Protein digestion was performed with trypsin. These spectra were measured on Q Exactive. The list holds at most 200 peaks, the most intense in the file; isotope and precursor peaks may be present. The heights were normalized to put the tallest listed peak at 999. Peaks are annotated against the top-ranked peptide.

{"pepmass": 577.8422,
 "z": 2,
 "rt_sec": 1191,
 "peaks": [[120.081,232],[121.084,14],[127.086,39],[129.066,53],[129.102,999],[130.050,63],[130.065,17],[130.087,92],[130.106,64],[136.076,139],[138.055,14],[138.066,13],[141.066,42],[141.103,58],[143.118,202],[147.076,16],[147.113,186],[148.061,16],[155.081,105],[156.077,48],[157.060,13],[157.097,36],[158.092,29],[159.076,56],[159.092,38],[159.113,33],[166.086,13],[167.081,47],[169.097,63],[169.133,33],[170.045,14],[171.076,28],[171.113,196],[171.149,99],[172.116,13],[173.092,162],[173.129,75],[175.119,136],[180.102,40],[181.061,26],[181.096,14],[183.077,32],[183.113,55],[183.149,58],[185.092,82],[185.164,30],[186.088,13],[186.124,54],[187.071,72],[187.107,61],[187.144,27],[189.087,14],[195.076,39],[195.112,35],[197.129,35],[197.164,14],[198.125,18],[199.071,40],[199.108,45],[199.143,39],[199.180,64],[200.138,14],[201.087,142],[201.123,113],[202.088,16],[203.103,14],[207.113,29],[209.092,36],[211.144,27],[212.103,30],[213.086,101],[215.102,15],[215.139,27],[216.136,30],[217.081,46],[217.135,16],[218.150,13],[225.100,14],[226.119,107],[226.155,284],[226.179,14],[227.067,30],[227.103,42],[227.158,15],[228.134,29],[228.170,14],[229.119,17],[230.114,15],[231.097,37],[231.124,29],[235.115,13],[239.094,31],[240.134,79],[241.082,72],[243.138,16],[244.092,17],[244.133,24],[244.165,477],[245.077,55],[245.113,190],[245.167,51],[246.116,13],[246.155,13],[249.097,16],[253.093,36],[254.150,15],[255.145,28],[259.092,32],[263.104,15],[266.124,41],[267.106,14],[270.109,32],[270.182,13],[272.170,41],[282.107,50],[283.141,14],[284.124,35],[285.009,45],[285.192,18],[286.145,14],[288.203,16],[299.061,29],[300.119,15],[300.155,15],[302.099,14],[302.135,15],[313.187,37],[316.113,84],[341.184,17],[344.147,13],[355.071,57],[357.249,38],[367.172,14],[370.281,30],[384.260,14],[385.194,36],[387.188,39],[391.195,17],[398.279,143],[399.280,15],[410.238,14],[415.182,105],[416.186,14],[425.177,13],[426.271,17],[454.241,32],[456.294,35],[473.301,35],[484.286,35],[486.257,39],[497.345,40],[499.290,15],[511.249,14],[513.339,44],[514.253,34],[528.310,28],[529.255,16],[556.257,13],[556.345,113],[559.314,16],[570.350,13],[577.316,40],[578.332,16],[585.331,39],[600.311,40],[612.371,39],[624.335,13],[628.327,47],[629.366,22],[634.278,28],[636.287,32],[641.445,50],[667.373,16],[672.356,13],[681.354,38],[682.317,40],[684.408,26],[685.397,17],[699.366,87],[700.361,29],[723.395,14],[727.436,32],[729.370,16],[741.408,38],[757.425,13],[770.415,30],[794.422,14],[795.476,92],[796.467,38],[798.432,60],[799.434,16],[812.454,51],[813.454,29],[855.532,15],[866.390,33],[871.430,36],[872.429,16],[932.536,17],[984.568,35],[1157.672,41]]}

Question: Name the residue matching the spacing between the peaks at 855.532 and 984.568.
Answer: The difference is 129.036, which corresponds to glutamate (E), residue mass 129.043.

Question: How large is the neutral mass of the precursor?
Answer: The neutral mass is 1153.670 Da, from (m/z − 1.00728) × 2.

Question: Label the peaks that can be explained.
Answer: 129.102 (y1-18), 130.087 (y1-17), 143.118 (a2), 147.113 (y1), 171.113 (b2), 172.116 (b2 M+1), 226.155 (y2-18), 244.165 (y2), 245.167 (y2 M+1), 270.182 (GVI internal), 285.192 (VKG internal), 300.155 (b3), 316.113 (AED internal), 341.184 (b7-18(2+)), 344.147 (EDV internal), 357.249 (y3), 384.260 (VKGV internal), 387.188 (a4), 398.279 (KGVI internal), 399.280 (KGVI internal M+1), 415.182 (b4), 416.186 (b4 M+1), 486.257 (a5), 513.339 (y5), 514.253 (b5), 528.310 (y10(2+)), 624.335 (b6-18), 681.354 (b7-18), 699.366 (b7), 798.432 (b8), 799.434 (b8 M+1), 855.532 (y8), 984.568 (y9)

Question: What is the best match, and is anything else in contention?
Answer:
1) VAEDVKGVIPK | 0.99

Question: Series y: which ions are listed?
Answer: y1, y2, y3, y5, y8, y9 and y10.

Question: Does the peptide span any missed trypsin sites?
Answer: The sequence shows 1: after K6.

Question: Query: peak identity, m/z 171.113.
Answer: Identity of m/z 171.113: b2 - the first 2 residues (VA), charge 1+.

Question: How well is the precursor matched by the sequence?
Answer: The calculated m/z comes out at 577.8426, for an error of -0.7 ppm.